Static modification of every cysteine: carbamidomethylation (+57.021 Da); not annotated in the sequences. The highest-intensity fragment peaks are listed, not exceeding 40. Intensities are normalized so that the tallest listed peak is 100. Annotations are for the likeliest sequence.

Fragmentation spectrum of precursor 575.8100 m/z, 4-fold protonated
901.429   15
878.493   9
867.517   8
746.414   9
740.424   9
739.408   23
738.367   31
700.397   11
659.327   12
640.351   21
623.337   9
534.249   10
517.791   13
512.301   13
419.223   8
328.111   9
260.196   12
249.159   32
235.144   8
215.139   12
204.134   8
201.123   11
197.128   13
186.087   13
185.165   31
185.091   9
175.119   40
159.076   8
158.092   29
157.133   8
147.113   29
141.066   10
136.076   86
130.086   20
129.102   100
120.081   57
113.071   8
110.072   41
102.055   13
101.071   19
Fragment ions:
- 175.119: y_1+ +R
- 512.301: y_4+ +VHT
- 640.351: y_5+ +Q
- 867.517: y_7+ +KV
- 186.087: b_2+ +NA
- 158.092: a_2+
- 101.071: imm. Q
- 102.055: imm. E
- 110.072: imm. H
Best match: NALQQEN(deam)HIIDGVKVQVHTR
Estimated probability: 0.30
Other contenders: NALQ(deam)QENHIIDGVKVQVHTR (0.25); NALQQ(deam)ENHIIDGVKVQVHTR (0.20); NALQQENHIIDGVKVQVHTR via the M+1 peak (0.10)
Organism: Homo sapiens
Measured neutral mass: 2299.211 Da

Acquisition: Sample from Homo sapiens. Sample details: strain: ZR-75-1; material: cultured breast cancer cells; health: breast carcinoma cell line; method: label-free LC-MS/MS, Q Exactive. Protease: trypsin. Ions fragmented via HCD.